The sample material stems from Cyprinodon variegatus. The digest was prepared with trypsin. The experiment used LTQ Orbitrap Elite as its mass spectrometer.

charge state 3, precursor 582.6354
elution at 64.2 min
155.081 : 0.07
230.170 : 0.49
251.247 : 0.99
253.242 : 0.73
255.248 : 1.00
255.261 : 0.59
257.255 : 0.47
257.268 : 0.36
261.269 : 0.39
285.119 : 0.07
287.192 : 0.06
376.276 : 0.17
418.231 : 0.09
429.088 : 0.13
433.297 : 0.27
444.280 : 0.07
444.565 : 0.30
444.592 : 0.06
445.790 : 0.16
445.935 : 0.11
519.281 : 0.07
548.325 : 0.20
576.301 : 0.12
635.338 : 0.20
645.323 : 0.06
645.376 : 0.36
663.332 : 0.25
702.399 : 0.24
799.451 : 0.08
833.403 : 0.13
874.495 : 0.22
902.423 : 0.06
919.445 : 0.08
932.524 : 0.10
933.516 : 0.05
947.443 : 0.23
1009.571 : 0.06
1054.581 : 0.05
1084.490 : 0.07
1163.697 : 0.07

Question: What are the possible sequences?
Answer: [+229.1629]-GMTGSP[+15.9949]GNPGPDGK[+229.1629]
Assignment confidence: very strong, 99%

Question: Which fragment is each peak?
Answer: [(230.17, "whole tag"), (285.12, "int. P[+15.9949]GN"), (287.19, "b1"), (376.28, "y1"), (418.23, "b2"), (433.30, "y2"), (519.28, "b3"), (548.33, "y3"), (576.30, "b4"), (635.34, "a5"), (645.32, "b5-H2O"), (645.38, "y4"), (663.33, "b5"), (702.40, "y5"), (799.45, "y6"), (833.40, "b7"), (919.45, "a8"), (947.44, "b8"), (1084.49, "b10-NH3")]

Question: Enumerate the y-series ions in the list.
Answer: y1, y2, y3, y4, y5 and y6.

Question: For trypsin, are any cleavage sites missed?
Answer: None present.

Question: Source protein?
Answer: Collagen, type I, alpha 1a (A0A3Q2CSU4), residues 523 to 536; number of other genes with the same peptide: 2.